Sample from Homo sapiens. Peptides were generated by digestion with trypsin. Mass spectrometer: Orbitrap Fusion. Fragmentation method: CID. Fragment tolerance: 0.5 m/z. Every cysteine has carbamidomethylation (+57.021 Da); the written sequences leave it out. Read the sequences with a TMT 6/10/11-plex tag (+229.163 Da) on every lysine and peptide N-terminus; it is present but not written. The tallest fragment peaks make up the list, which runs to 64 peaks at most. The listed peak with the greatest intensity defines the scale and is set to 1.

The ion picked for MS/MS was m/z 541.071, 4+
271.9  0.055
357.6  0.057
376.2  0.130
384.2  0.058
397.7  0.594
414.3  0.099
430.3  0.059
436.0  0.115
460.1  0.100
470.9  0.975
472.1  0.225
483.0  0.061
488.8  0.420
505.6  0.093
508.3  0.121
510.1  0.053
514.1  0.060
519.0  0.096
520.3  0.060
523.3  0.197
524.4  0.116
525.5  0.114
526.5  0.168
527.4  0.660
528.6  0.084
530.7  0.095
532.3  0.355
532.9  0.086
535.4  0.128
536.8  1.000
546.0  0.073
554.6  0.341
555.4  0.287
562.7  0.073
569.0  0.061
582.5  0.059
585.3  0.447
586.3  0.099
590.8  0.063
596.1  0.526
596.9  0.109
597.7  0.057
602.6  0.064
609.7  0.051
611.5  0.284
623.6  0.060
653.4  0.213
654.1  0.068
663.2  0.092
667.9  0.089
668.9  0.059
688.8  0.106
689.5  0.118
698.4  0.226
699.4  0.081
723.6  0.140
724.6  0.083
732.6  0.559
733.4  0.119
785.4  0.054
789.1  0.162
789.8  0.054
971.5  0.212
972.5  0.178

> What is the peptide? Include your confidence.
EILLSADHIIIATGGRPR
How sure: confident

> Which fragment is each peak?
536.8: precursor-H2O^4; 470.9: y9^2; 527.4: y10^2; 397.7: y11^3; 732.6: y14^2; 596.1: y11^2; 585.3: b3; 488.8: y14^3; 554.6: b8^2; 611.5: b9^2; 698.4: b4; 472.1: b2; 653.4: y12^2; 971.5: b7; 526.5: y15^3; 789.1: y15^2; 436.0: y12^3; 688.8: y13^2; 586.3: b3 isotope; 414.3: y8^2; 663.2: b17^3; 667.9: b10^2; 699.4: b4 isotope; 357.6: y7^2; 785.4: b5

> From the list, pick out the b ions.
b2, b3, b4, b5, b7, b8, b9, b10 and b17.

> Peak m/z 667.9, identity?
The annotation at m/z 667.9 is b10^2, which stands for the first 10 residues (EILLSADHII), charge 2+.

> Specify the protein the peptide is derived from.
Thioredoxin reductase 2, mitochondrial (TXNRD2, Q9NNW7), residues 176 to 193.